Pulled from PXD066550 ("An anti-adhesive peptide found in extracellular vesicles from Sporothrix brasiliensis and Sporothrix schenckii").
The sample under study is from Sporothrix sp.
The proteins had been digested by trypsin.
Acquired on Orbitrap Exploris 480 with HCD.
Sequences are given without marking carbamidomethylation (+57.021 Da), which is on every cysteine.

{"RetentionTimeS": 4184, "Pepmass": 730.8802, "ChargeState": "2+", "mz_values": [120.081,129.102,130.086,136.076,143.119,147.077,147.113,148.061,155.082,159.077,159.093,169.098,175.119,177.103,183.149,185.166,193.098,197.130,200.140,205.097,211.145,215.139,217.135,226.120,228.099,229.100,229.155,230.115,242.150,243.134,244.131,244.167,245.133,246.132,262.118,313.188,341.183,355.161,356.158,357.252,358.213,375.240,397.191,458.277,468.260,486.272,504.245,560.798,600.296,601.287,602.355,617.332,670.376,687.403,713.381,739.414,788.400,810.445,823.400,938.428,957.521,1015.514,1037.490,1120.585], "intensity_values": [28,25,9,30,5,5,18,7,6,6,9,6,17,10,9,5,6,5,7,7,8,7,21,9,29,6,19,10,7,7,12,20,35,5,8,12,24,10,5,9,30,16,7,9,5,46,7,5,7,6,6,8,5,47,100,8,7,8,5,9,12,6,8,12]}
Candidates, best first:
- [+42.0106]-ANLYFAHSSAPLK 0.99
Mods: acetylation on the N-terminus
Chemical formula: C68H101N17O19
Backbone bonds with an ion: 9 of 12
Precursor neutral mass: 1459.746 Da
Residues the ladder does not order: A1-N2, S8-A10
Peaks accounted for:
Imm-F	120.081
y1-H2O	129.102
y1-NH3	130.086
Imm-Y	136.076
y1	147.113
b2	228.099
b2 isotope	229.100
a3	313.188
b3	341.183
y3	357.252
b4	504.245
y10^2+	560.798
b11^2+	601.287
y6	602.355
y11^2+	617.332
y7	739.414
y8	810.445
y9	957.521
y10	1120.585